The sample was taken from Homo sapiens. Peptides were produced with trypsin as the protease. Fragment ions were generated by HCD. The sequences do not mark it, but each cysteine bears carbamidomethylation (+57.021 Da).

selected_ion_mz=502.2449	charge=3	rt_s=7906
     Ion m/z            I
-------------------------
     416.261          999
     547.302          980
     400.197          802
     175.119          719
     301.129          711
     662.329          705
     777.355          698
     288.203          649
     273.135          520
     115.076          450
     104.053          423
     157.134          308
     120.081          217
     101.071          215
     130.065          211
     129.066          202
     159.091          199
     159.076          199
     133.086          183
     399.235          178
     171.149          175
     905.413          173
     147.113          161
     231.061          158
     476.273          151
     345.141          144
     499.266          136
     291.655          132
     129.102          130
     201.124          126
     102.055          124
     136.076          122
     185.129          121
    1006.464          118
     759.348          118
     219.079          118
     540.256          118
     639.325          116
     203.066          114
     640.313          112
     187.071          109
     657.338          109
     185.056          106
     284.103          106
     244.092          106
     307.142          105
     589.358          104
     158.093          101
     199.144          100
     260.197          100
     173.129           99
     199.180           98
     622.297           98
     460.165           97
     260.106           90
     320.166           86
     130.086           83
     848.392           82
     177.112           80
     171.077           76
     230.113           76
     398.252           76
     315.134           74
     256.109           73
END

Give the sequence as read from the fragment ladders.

For precursor m/z 502.2449 and charge 3+: neutral mass 1503.713 Da.

y series, C-terminal residue first, counted from water plus a proton (19.018):
y1 175.119: +156.101 = R
y2 288.203: +113.084 = L/I
y3 416.261: +128.058 = Q
y4 547.302: +131.041 = M
y5 662.329: +115.027 = D
y6 777.355: +115.026 = D
y7 848.392: +71.037 = A
y8 905.413: +57.021 = G
y9 1006.464: +101.051 = T
Difference between MH+ and the last y ion: 498.26 = an unresolved gap

In the b series, reading runs from the N-terminus and begins at a proton (1.007):
b2 301.129: +300.122 = a gap, perhaps H + Y, or N + W
b3 400.197: +99.068 = V
b4 499.266: +99.069 = V
b6 657.338: +158.072 = a gap, perhaps A + S, or G + T

Putting the steps together: [gap 300.122]VVTGADDMQLR. This is not a full sequence. Read L as L or I.

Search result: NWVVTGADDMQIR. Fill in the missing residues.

300.122: NW, 300.122 by calculation
Total: 1503.714 Da calculated, 1503.713 Da from the precursor.

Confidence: 0.99
Fragment annotation: 175.119 = y1, 288.203 = y2, 416.261 = y3, 547.302 = y4, 662.329 = y5, 777.355 = y6, 848.392 = y7, 905.413 = y8, 1006.464 = y9, 301.129 = b2, 400.197 = b3, 499.266 = b4, 657.338 = b6, 158.093 = y1-NH3, 398.252 = y3-H2O, 399.235 = y3-NH3, 759.348 = y6-H2O, 284.103 = b2-NH3, 639.325 = b6-H2O, 640.313 = b6-NH3, 273.135 = a2, 129.066 = internal-GA, 159.076 = internal-TG, 171.149 = internal-VV-CO, 173.129 = internal-VT-CO, 187.071 = internal-AD, 199.144 = internal-VV, 201.124 = internal-VT, 203.066 = internal-DD-CO, 230.113 = internal-TGA, 231.061 = internal-DD, 244.092 = internal-GAD, 260.106 = internal-MQ, 345.141 = internal-TGAD, 101.071 = Imm-Q, 104.053 = Imm-M, 159.091 = Imm-W